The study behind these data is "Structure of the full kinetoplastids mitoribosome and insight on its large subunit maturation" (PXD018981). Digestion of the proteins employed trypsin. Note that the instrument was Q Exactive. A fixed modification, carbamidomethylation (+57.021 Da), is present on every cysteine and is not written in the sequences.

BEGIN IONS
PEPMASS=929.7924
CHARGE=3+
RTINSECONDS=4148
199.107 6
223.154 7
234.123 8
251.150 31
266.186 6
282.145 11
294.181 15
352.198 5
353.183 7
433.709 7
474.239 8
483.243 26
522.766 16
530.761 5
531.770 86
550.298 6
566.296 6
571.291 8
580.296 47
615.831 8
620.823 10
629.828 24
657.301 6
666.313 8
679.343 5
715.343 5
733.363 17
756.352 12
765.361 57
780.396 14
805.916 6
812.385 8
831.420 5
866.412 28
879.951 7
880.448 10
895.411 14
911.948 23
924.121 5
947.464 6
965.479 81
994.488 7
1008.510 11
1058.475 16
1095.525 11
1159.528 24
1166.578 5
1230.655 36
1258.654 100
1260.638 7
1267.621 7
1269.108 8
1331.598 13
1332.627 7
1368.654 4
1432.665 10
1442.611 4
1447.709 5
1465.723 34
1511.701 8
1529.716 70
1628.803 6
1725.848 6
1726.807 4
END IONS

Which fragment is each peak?
mz,ion
550.298,y4
679.343,y5 +E
780.396,y6 +T
895.411,y7 +D
1058.475,y8 +Y
1159.528,y9 +T
666.313,y11(2+) +TA
1432.665,y12 +T
1529.716,y13 +P
765.361,y13(2+)
1725.848,y15 +PV
911.948,y16(2+) +P
1269.108,y23(2+)
251.150,b2 +LH
352.198,b3 +T
866.412,b8
433.709,b8(2+)
965.479,b9 +V
483.243,b9(2+)
531.770,b10(2+) +P
580.296,b11(2+) +P
1258.654,b12 +V
629.828,b12(2+)
831.420,y7-64
994.488,y8-64
1095.525,y9-64
1267.621,y11-64
657.301,y11-18(2+)
1368.654,y12-64
1465.723,y13-64
1511.701,y13-18
733.363,y13-64(2+)
756.352,y13-18(2+)
879.951,y16-64(2+)
947.464,b9-18
474.239,b9-18(2+)
522.766,b10-18(2+)
571.291,b11-18(2+)
620.823,b12-18(2+)
805.916,b16-18(2+)
223.154,a2
1230.655,a12
924.121,precursor-17(3+)
199.107,internal PT
294.181,internal VPP
880.448,y16-64(2+)+i

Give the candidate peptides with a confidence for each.
LHTAGRDDVPPVPTTATYDTEQM[Oxidation]KK (0.99)

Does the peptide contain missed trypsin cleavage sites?
After R6 and K24; 2 in total.

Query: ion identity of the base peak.
That's b12 at m/z 1258.654, in other words the first 12 residues (LHTAGRDDVPPV), charge 1+.

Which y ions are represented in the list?
y4, y5, y6, y7, y8, y9, y11, y12, y13, y15, y16 and y23.